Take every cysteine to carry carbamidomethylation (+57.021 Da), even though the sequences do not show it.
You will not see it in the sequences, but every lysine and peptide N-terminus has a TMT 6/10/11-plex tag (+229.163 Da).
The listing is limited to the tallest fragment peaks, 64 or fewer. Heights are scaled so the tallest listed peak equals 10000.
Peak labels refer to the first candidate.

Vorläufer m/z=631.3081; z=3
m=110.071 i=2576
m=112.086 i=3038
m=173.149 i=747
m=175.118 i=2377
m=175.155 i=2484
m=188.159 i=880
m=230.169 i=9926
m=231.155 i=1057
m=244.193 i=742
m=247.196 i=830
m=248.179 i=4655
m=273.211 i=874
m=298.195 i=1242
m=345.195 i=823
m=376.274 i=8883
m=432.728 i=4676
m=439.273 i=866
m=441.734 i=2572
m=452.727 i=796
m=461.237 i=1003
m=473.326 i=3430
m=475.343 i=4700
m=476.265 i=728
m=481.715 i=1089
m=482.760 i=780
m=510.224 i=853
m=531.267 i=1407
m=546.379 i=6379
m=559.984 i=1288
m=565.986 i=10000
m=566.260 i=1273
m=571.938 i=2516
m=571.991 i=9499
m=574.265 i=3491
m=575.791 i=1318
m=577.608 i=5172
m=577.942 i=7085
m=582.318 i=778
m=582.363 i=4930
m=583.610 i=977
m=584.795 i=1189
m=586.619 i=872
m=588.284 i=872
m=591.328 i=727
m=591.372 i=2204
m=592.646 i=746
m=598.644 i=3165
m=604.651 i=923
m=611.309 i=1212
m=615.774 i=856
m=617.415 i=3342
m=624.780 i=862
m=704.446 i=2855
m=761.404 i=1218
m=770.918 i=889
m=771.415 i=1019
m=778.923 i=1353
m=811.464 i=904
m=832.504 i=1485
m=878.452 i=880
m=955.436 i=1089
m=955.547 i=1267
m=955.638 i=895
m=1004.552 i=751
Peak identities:
mz,ion
376.27,y(1) +K
475.34,y(2) +V
546.38,y(3) +A
617.42,y(4) +A
704.45,y(5) +S
832.50,y(7) +GA
1004.55,y(9) +GD
481.72,b(7)-H3PO4(2+)
510.22,b(8)-H3PO4(2+)
624.78,b(11)-H3PO4(2+)
598.64,precursor-H3PO4(3+)
112.09,imm R-NH3
230.17,cleaved tag
Candidates, best first:
#1 S(+79.97)RPAS(+79.97)GDGASAAVK | 99%
Modified residues: phosphorylation on S1 and phosphorylation on S5 | Chemical formula: C67[13C]8H130N20[15N]2O30P2 | Calculated mass: 1890.9008 Da | Explained intensity: 31% | Protein: PLAT domain-containing protein (CHLRE_03g166800v5, A0A2K3DWS6) | Taxon: Chlamydomonas reinhardtii

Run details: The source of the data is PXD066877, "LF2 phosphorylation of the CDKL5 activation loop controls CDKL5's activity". Species: Chlamydomonas reinhardtii. Flagella proteins separated by SDS-PAGE, in-gel trypsin digestion, TMT 6-plex labelling, high-pH reversed-phase fractionation (8 fractions) or Fe-NTA phosphopeptide enrichment; nanoLC C18 on Q Exactive Plus or Orbitrap Fusion. Sample conditions: method: TMT 6-plex, Q Exactive Plus. Proteolysis was carried out with trypsin. Peptides were fragmented with HCD.